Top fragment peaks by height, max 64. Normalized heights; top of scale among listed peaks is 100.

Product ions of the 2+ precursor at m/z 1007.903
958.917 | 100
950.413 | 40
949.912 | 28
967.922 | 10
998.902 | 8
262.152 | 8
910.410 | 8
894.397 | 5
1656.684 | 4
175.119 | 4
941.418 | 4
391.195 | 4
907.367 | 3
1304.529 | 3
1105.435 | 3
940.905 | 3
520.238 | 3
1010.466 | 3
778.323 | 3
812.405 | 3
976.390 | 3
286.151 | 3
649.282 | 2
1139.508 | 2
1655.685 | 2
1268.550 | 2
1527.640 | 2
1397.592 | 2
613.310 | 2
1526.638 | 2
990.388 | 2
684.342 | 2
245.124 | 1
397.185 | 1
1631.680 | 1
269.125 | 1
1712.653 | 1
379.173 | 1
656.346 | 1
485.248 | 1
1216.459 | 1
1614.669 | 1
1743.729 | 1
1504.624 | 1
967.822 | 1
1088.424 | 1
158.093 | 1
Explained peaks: {"y1-NH3": 158.09, "y1": 175.12, "y2-NH3": 245.12, "y2": 262.15, "b2-NH3": 269.13, "b2": 286.15, "y3": 391.20, "b3-NH3": 397.19, "b4": 485.25, "y4": 520.24, "b5": 613.31, "y5": 649.28, "a6": 656.35, "b6": 684.34, "y6": 778.32, "b7": 812.41, "y15-H3PO4 2+": 894.40, "y7": 907.37, "parent-H3PO4 2+": 958.92, "y8-H3PO4": 976.39, "parent-H2O 2+": 998.90, "b9-H3PO4": 1010.47, "y9-H3PO4": 1105.44, "b10-H3PO4": 1139.51, "b11-H3PO4": 1268.55, "y11-H3PO4": 1304.53, "b12-H3PO4": 1397.59, "b13-H3PO4": 1526.64, "b13-H3PO4 isotope": 1527.64, "y14-H3PO4": 1631.68, "b14-H3PO4": 1655.69, "b14-H3PO4 isotope": 1656.68}
Candidates:
1. ERQAQAQES(+79.97)EEEEESR, 0.99
Modifications: phosphorylation on S9; Elemental formula: C74H120N25O39P; Calculated monoisotopic mass: 2013.7913 Da; Bond coverage: 12 of 15; Neutral mass: 2013.791 Da

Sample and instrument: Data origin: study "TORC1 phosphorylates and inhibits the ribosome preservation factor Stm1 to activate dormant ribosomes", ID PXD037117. The study covers Saccharomyces cerevisiae and Homo sapiens. Sample details: extract: phosphopeptides (Fe(III)-IMAC enrichment). Instrument of acquisition: Orbitrap Fusion Lumos.